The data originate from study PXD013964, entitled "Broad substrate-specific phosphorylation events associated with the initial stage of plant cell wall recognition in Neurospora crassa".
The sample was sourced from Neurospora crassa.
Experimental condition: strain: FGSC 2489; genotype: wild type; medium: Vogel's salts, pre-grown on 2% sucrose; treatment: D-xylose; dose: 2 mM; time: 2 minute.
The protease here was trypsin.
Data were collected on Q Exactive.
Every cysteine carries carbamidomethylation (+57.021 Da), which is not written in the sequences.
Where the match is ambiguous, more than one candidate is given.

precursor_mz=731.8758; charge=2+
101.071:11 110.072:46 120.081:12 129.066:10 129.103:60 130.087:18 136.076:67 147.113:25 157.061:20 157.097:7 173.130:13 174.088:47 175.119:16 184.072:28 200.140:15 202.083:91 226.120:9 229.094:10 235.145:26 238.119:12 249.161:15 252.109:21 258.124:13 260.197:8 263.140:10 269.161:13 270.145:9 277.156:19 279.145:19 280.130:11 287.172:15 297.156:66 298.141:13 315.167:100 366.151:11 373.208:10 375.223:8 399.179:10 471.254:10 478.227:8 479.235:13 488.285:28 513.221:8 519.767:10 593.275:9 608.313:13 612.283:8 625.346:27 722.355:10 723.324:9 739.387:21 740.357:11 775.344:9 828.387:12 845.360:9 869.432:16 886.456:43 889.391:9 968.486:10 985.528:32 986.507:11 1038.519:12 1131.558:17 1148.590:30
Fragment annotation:
110.072,imm(H)
120.081,imm(F)
129.103,y1-H2O
130.087,y1-NH3
136.076,imm(Y)
147.113,y1
174.088,a2
184.072,b2-H2O
202.083,b2
229.094,int(NN)
235.145,int(YV-CO)
249.161,int(IY-CO)
252.109,int(NH)
260.197,y2
263.140,int(YV)
277.156,int(IY)
287.172,a3
297.156,b3-H2O
298.141,b3-NH3
315.167,b3
366.151,int(NHN)
399.179,int(FNH)
471.254,y4-NH3
478.227,b4
479.235,b8-H2O++
488.285,y4
513.221,int(FNHN)
593.275,b10-H2O++
608.313,y5-NH3
625.346,y5
722.355,y6-NH3
739.387,y6
869.432,y7-NH3
886.456,y7
985.528,y8
1131.558,y9-NH3
1148.590,y9
Candidate sequences:
#1 NSIYVFNHNNLK: 0.99
Mods: none
Elemental formula: C66H99N19O19
Monoisotopic mass: 1461.7365 Da
Precursor error: +0.4 ppm
Explained intensity: 76%
Source protein: Small ribosomal subunit protein uS3m (var1, P23351)
Organism: Neurospora crassa
Measured neutral mass: 1461.737 Da